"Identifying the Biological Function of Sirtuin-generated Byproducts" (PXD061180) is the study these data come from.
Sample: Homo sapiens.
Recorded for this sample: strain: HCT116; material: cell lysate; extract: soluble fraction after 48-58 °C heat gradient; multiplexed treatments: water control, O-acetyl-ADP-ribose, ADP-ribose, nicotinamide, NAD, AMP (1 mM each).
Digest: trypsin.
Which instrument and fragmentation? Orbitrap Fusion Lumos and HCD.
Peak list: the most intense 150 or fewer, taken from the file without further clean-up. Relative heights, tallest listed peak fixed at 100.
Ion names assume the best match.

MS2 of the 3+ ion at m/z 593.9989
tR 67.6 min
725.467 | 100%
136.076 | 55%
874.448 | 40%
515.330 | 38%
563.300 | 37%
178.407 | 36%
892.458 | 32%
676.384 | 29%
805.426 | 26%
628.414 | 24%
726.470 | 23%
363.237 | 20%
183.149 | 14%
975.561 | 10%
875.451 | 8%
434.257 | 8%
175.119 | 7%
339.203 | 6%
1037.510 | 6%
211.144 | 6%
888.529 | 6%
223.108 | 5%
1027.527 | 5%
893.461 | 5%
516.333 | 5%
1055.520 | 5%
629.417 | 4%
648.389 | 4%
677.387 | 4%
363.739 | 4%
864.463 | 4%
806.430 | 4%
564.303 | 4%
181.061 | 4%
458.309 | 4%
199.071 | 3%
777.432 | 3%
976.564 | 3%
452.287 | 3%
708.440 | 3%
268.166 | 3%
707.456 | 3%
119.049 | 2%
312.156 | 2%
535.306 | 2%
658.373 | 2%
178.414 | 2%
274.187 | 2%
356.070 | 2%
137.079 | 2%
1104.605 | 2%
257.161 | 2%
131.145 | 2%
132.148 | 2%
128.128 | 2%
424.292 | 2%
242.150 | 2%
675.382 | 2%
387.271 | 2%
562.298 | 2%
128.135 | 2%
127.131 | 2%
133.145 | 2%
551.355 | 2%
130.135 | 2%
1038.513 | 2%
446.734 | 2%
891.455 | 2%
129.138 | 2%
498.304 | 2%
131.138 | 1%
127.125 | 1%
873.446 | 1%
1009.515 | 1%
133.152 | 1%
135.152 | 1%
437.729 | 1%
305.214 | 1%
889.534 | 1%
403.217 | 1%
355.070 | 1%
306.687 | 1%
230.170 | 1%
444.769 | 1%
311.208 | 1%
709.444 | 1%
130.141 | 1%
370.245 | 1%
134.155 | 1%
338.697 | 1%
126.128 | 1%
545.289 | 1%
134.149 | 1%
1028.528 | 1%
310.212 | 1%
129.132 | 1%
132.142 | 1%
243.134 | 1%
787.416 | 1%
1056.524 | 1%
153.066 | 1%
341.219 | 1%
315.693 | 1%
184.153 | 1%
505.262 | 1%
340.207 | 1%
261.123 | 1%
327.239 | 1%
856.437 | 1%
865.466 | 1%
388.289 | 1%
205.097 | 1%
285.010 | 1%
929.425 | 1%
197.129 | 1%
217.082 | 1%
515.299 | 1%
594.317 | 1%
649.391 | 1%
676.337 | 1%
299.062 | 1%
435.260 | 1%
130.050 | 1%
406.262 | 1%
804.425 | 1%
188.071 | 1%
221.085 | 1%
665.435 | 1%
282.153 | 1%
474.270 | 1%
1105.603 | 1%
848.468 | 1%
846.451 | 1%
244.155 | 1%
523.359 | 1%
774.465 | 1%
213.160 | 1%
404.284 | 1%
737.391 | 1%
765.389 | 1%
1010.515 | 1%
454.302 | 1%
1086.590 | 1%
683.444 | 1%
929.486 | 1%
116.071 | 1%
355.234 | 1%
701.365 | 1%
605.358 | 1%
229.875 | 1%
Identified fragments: y1 +R (175.119); y2 +V (274.187); y3 +I (387.271); y4 +A (458.309); y5 +G (515.330); y6 +L (628.414); y7 +P (725.467); y7²⁺ (363.237); y8 +Y (888.529); y8²⁺ (444.769); y9 +S (975.561); y10 +E (1104.605); b1 +[+304.2071]-E (434.257); b2 +E (563.300); b3 +L (676.384); b4 +E (805.426); b5 +S (892.458); b6 +Y (1055.520); y2-NH3 (257.161); y3-NH3 (370.245); y5-NH3 (498.304); y7-NH3 (708.440); y10-H2O (1086.590); b2-H2O (545.289); b3-H2O (658.373); b4-H2O (787.416); b5-H2O (874.448); b6-H2O (1037.510); a1 (406.262); a2 (535.306); a3 (648.389); a4 (777.432); a5 (864.463); a6 (1027.527); int. PL-CO (183.149); int. ES-H2O (199.071); int. PL (211.144); int. IV (213.160); int. ES (217.082); int. LGA (242.150); int. EL (243.134); int. YP (261.123); int. PLG (268.166); int. PLGA (339.203); int. GAIV (341.219); int. LGAI (355.234); int. PLGAI (452.287); int. PLGAIV (551.355); immonium Y (136.076); cleaved tag (305.214); reporter (126.128); reporter (127.125); reporter (127.131); reporter (128.128); reporter (128.135); reporter (129.132); reporter (129.138); reporter (130.135); reporter (130.141); reporter (131.138); reporter (131.145); reporter (132.142); reporter (132.148); reporter (133.145); reporter (133.152); reporter (134.149); reporter (134.155); reporter (135.152); immonium Y M+1 (137.079); int. PL-CO M+1 (184.153); int. PLGA M+1 (340.207); y7²⁺ M+1 (363.739); b1 M+1 (435.260); y5 M+1 (516.333); b2 M+1 (564.303); y6 M+1 (629.417); a3 M+1 (649.391); b3 M+1 (677.387); y7-NH3 M+1 (709.444); y7 M+1 (726.470); b4 M+1 (806.430); a5 M+1 (865.466); b5-H2O M+1 (875.451); y8 M+1 (889.534); b5 M+1 (893.461); y9 M+1 (976.564); a6 M+1 (1028.528); b6-H2O M+1 (1038.513); b6 M+1 (1056.524); y10 M+1 (1105.603)
Ranked matches: {"[+304.2071]-EELESYPLGAIVR": "confident"}
PTMs: a TMTpro tag on the N-terminus | Chemical formula: C74[13C]7H131N17[15N]2O25 | Precursor error: +0.5 ppm | Cleavages seen: 12 of 12 | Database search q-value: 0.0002 | Taxon: Homo sapiens | Precursor neutral mass: 1778.975 Da | Stretches of unproven order: none